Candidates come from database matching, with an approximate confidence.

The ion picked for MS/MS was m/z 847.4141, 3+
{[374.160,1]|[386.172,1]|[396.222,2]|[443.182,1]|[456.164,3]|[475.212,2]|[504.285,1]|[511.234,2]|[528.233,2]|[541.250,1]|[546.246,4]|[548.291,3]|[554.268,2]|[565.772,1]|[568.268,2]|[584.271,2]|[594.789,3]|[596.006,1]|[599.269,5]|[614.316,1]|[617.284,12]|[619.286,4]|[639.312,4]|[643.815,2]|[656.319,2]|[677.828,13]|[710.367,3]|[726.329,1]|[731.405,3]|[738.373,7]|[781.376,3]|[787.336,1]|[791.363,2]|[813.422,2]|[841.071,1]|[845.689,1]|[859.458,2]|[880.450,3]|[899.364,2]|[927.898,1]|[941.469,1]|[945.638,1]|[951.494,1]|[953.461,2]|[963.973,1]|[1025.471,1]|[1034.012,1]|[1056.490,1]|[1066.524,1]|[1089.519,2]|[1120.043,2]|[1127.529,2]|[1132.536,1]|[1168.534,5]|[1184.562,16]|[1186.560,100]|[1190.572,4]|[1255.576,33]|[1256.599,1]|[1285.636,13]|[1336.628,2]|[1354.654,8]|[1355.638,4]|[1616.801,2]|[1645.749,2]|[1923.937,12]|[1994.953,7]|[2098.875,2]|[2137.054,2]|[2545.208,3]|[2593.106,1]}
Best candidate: SGSATAAAPVQDAGAVPDDQLNTDLR
How sure: almost certain
Mods: none; Mass error: +2.1 ppm; Bond coverage: 15 of 25; Taxon: Periconia digitata; Measured neutral mass: 2539.220 Da
Peak labels: 1186.560 = y10, 1255.576 = b15, 1184.562 = b14, 1285.636 = y11, 617.284 = b8, 1923.937 = y18, 1354.654 = b16, 1994.953 = y19, 599.269 = b8-18, 546.246 = b7, 731.405 = y6, 1336.628 = b16-18, 953.461 = y18-18^2+, 568.268 = internal PVQDAG, 2137.054 = y21, 475.212 = b6, 528.233 = b7-18, 1127.529 = b13, 1089.519 = y9, 859.458 = y7, 396.222 = internal APVQ, 813.422 = b10, 504.285 = y4, 1056.490 = b12, 386.172 = b5-18, 941.469 = b11

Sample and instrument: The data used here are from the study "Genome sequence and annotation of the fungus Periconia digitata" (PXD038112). organism=Periconia digitata. Recorded for this sample: strain: Y3 (CNCM I-4278); material: mycelium. The proteins had been digested by trypsin. Tandem mass spectra were obtained on timsTOF Pro.